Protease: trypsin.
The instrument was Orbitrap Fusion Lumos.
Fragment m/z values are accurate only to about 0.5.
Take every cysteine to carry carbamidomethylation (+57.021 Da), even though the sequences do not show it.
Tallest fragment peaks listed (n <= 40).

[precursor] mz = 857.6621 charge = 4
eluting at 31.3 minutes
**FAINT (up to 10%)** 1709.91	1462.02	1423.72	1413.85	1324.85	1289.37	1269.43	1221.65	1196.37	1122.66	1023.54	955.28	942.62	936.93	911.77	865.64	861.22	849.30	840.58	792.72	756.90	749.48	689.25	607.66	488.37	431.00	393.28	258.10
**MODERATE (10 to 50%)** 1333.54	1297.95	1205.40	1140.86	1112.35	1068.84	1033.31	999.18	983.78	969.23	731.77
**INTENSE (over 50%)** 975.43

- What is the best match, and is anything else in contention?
  IGTYAPCAGQEGSAVGSTHALADRDLISYQYR, very high, 99%

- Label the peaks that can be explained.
  983.78 (y17++), 1140.86 (y21++), 1205.40 (b12+ or y22++), 1297.95 (y24++), 1033.31 (y18++), 1333.54 (y25++), 731.77 (b15++), 1068.84 (y19++), 969.23 (y27-H2O+++ or y27-NH3+++), 1112.35 (y20++), 942.62 (y7+), 955.28 (y16++), 792.72 (y13++), 1269.43 (y23++), 911.77 (y15++), 689.25 (y18+++), 1462.02 (y27++), 756.90 (y12++), 865.64 (y24+++), 607.66 (y9++), 488.37 (b5-H2O+)

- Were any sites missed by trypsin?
  The peptide has 1, after R24.

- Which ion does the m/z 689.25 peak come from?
  Ion: y18+++. m/z: 689.25. Corresponds to the last 18 residues (VGSTHALADRDLISYQYR), charge 3+.